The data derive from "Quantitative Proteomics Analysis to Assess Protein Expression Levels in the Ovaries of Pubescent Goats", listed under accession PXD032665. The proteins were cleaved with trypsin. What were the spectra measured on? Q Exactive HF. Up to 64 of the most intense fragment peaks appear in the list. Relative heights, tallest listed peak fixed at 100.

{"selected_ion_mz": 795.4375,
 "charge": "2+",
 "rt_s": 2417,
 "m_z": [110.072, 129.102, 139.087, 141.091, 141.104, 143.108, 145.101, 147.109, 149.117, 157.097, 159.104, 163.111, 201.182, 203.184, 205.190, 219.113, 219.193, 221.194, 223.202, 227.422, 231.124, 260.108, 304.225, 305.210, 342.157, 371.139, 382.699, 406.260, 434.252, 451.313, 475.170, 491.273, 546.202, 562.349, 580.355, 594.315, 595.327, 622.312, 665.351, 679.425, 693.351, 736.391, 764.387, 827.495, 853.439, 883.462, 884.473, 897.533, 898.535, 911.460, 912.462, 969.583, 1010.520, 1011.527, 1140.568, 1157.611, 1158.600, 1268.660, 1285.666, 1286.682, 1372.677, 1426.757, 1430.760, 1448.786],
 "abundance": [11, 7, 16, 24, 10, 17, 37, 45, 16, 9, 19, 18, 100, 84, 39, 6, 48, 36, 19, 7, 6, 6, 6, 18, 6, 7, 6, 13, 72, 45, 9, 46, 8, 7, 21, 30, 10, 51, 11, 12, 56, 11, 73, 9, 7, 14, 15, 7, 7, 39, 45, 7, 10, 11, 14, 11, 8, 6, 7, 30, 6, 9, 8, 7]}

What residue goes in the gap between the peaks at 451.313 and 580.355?
Peak-to-peak difference 129.042; matches glutamate (E), residue mass 129.043.

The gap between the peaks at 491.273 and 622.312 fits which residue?
The observed gap, 131.039, agrees with the residue mass of methionine (M), 131.040.

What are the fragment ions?
305.210 → cleaved tag
406.260 → a1+
434.252 → b1+
451.313 → y1+
491.273 → b2+
562.349 → y2-H2O+
580.355 → y2+
594.315 → a3+
622.312 → b3+
665.351 → a4+
679.425 → y3+
693.351 → b4+
736.391 → a5+
764.387 → b5+
883.462 → a6+
884.473 → a6+ isotope
897.533 → y5+
898.535 → y5+ isotope
911.460 → b6+
912.462 → b6+ isotope
1010.520 → b7+
1011.527 → b7+ isotope

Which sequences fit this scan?
1. (itraq8)-EGMAAFVEK(itraq8): 0.99

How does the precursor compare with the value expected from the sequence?
Calc. m/z 795.4445, error -8.8 ppm.

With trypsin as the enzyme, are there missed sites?
Zero.

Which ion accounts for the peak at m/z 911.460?
For m/z 911.460, the assignment is b6+: the first 6 residues (EGMAAF), charge 1+.

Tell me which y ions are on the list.
y1, y2, y3 and y5.